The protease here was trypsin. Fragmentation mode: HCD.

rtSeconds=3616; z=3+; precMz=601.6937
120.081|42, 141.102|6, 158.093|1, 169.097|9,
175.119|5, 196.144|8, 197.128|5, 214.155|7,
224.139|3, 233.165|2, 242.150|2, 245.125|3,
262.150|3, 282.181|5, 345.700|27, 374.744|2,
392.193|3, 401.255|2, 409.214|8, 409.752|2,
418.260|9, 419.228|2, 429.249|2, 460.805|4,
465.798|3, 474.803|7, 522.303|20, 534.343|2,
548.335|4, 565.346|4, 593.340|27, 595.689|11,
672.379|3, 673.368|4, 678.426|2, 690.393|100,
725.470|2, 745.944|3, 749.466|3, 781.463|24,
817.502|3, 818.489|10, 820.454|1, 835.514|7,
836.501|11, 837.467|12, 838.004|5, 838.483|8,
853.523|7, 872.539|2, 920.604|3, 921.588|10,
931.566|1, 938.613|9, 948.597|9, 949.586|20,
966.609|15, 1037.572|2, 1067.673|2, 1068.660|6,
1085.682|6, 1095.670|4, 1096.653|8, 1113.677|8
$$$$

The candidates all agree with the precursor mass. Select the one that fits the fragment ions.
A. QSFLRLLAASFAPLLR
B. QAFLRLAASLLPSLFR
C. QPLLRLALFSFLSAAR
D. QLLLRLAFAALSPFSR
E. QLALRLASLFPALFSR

It's E: QLALRLASLFPALFSR.

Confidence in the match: almost certain
Ion assignments: {"120.081": "F immonium", "141.102": "int PA-CO", "158.093": "y1-NH3", "169.097": "int PA", "175.119": "y1", "214.155": "a2", "224.139": "b2-H2O", "242.150": "b2", "245.125": "y2-NH3", "262.150": "y2", "282.181": "int PAL", "345.700": "y6++", "374.744": "b7-H2O++", "392.193": "y3-NH3", "409.214": "y3", "418.260": "b8-H2O++", "419.228": "int ASLF", "429.249": "int LFPA", "474.803": "b9-H2O++", "522.303": "y4", "548.335": "b10-H2O++", "565.346": "b5-NH3", "593.340": "y5", "595.689": "precursor-H2O+++", "672.379": "y6-H2O", "673.368": "y6-NH3", "678.426": "b6-NH3", "690.393": "y6", "745.944": "y13++", "749.466": "b7-NH3", "781.463": "y14++", "835.514": "b8-H2O", "836.501": "b8-NH3", "837.467": "y7", "838.004": "y15++", "853.523": "b8", "938.613": "a9", "948.597": "b9-H2O", "949.586": "b9-NH3", "966.609": "b9", "1037.572": "y9", "1085.682": "a10", "1095.670": "b10-H2O", "1096.653": "b10-NH3", "1113.677": "b10"}